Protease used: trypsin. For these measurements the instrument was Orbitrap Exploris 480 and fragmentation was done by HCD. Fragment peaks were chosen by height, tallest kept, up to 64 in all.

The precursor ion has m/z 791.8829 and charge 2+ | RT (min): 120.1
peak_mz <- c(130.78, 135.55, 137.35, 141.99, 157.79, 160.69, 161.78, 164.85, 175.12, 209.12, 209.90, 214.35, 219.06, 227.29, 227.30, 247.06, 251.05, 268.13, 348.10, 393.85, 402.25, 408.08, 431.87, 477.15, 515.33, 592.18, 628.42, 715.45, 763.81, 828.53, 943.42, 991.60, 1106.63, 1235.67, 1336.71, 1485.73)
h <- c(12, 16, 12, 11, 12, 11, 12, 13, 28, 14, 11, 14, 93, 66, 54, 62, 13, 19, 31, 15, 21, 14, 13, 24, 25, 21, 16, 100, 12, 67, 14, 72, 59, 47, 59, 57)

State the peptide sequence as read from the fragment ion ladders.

The precursor m/z of 791.8829 at charge 2+ translates to a neutral mass of 1581.751 Da.

Reading from the C-terminal end, the y series starts at water plus a proton (19.018):
y1 175.12: +156.10 = R
y3 402.25: +227.13 = possibly A + R, or L/I + N, or Q + V (order not shown)
y4 515.33: +113.08 = L/I
y5 628.42: +113.09 = L/I
y6 715.45: +87.03 = S
y7 828.53: +113.08 = L/I
y8 991.60: +163.07 = Y
y9 1106.63: +115.03 = D
y10 1235.67: +129.04 = E
y11 1336.71: +101.04 = T
End of the y ladder to MH+: 246.05 = possibly C(+45.99) + P, or D + M (order not shown)

b series, N-terminal residue first, counted from a proton (1.007):
b2 247.06: +246.05 = possibly C(+45.99) + P, or D + M (order not shown)
b3 348.10: +101.04 = T
b4 477.15: +129.05 = E
b5 592.18: +115.03 = D

These singly charged ions give only part of the sequence: <246.05>TEDYLSLL<227.13>R. L = Leu or Ile.

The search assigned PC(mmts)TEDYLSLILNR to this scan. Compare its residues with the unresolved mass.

- PC(mmts): calculated 246.050, observed 246.05
- LN: calculated 227.127, observed 227.13
Peptide mass: 1581.753 Da (calculated).

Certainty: 0.99
Ions assigned: 715.45 = y6 | 219.06 = a2 | 991.60 = y8 | 828.53 = y7 | 247.06 = b2 | 1336.71 = y11 | 1106.63 = y9 | 1485.73 = y12 | 1235.67 = y10 | 348.10 = b3 | 175.12 = y1 | 515.33 = y4 | 477.15 = b4 | 402.25 = y3 | 592.18 = b5 | 628.42 = y5 | 251.05 = int. C(mmts)T